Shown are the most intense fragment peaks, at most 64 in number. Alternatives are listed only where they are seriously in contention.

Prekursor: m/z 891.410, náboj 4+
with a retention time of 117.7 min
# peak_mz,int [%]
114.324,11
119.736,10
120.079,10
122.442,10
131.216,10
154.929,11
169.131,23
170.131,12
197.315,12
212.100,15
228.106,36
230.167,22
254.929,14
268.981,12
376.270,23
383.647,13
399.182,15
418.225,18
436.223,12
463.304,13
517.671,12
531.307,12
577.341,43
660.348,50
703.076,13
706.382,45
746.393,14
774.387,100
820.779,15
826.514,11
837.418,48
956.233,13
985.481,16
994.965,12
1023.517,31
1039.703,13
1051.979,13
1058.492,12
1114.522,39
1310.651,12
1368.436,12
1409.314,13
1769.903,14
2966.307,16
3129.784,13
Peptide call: [TMT6plex]-GMLENPNEPVSDLSYFDC[Carbamidomethyl]IESVMENSK[TMT6plex]
P(correct): 0.99
Elemental formula: C147[13C]8H242N34[15N]2O53S3 | Matched intensity: 59% | Cleavages seen: 13 of 26 | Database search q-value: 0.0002 | Protein: Talin-2 (Tln2, Q71LX4) | Taxon: Mus musculus | Observed mass: 3561.611 Da | Residues whose order the peaks leave open: G1-M2, P6-N7, P9-V10, S11-E20, S21-V22
Peak assignments:
| m/z | ion |
|---|---|
| 376.270 | y1 |
| 463.304 | y2 |
| 577.341 | y3 |
| 706.382 | y4 |
| 837.418 | y5 |
| 1023.517 | y7 |
| 418.225 | b2 |
| 531.307 | b3 |
| 660.348 | b4 |
| 774.387 | b5 |
| 985.481 | b7 |
| 1114.522 | b8 |
| 1310.651 | b10 |
| 746.393 | a5 |
| 212.100 | internal NP |
| 399.182 | internal PVSD |
| 120.079 | immonium F |
| 230.167 | whole tag |

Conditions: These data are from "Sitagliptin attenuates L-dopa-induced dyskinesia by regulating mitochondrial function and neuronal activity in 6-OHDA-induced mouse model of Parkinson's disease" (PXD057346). organism=Mus musculus. Digestion protease: trypsin. MS/MS on Orbitrap Exploris 240, fragmentation by HCD.